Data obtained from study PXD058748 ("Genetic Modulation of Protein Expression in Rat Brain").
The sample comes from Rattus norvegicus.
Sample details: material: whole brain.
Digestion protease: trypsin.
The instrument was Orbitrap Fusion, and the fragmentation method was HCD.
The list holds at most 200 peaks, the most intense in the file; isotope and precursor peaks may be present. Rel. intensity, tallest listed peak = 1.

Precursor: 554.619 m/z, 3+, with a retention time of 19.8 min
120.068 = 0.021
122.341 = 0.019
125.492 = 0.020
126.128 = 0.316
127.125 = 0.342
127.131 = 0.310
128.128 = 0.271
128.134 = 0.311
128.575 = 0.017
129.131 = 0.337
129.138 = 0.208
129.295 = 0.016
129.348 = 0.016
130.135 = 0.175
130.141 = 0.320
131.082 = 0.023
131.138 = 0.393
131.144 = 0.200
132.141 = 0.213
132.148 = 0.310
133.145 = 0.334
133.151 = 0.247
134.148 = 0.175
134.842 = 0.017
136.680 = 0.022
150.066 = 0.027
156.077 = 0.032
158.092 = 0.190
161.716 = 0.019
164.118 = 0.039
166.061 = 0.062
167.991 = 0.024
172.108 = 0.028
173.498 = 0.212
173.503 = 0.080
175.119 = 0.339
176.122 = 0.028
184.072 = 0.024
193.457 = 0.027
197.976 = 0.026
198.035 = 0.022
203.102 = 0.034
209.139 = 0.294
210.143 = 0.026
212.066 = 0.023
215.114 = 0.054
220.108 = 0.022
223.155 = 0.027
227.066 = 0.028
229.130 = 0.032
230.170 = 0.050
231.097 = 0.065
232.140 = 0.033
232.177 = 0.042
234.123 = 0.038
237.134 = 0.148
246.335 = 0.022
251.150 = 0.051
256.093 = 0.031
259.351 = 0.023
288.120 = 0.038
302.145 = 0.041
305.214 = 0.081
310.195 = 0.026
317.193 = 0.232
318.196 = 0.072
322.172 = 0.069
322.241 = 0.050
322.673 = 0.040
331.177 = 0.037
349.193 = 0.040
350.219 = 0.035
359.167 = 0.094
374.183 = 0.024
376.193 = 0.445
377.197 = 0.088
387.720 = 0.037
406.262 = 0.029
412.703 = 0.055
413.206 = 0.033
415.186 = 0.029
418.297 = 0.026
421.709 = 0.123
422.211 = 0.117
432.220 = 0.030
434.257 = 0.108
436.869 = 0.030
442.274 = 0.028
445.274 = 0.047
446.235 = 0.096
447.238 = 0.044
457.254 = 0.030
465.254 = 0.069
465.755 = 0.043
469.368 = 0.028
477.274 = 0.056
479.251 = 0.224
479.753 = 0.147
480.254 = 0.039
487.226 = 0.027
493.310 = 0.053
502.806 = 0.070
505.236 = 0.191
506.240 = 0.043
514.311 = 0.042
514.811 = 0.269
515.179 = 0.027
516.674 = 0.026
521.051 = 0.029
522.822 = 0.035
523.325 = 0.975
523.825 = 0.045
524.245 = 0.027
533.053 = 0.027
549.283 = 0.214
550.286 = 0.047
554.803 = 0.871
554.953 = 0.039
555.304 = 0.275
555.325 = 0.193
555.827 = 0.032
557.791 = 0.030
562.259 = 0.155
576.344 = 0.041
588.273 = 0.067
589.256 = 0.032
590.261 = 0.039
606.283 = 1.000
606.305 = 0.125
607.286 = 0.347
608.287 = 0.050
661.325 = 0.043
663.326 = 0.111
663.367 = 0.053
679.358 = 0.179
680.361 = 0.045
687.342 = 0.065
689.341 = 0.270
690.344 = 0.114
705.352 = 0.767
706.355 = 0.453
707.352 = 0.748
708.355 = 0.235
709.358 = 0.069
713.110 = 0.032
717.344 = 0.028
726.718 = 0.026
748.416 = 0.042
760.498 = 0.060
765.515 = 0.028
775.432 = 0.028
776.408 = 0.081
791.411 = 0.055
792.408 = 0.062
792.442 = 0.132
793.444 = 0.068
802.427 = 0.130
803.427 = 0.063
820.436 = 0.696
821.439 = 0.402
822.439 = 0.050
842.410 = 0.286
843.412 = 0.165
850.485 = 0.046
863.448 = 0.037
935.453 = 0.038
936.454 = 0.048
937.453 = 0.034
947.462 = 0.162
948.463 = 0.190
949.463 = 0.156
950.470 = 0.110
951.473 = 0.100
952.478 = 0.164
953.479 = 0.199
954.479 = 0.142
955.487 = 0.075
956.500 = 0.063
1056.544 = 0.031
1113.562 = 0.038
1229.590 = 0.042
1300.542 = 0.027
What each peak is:
- 707.352: b12-NH3 2+
- 131.138: reporter ion
- 127.125: reporter ion
- 175.119: y1
- 129.131: reporter ion
- 133.145: reporter ion
- 130.141: reporter ion
- 126.128: reporter ion
- 128.134: reporter ion
- 132.148: reporter ion
- 127.131: reporter ion
- 128.128: reporter ion
- 133.151: reporter ion
- 549.283: b2
- 132.141: reporter ion
- 129.138: reporter ion
- 131.144: reporter ion
- 948.463: b7
- 158.092: y1-NH3
- 130.135: reporter ion
- 134.148: reporter ion
- 949.463: b7 M+1
- 606.305: b3
- 663.326: b4
- 950.470: b7 M+2
- 434.257: b1
- 951.473: b7 M+3
- 776.408: b5
- 305.214: cleaved tag
- 215.114: y2-NH3
- 550.286: b2 M+1
- 748.416: a5
- 349.193: y7-NH3 2+
- 232.140: y2
- 1056.544: y11
- 406.262: a1
- 176.122: y1 M+1
Interpretation: [+304.2071]-EDGGLDGAGTPRGR
Confidence: 90%
Modified residues: a TMTpro tag on the N-terminus
Molecular formula: C61[13C]7H113N21[15N]2O25
Bonds covered: 8 of 13
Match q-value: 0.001
Species: Rattus norvegicus
Neutral mass: 1660.835 Da
Order not shown by the fragments: D6-G7, A8-R12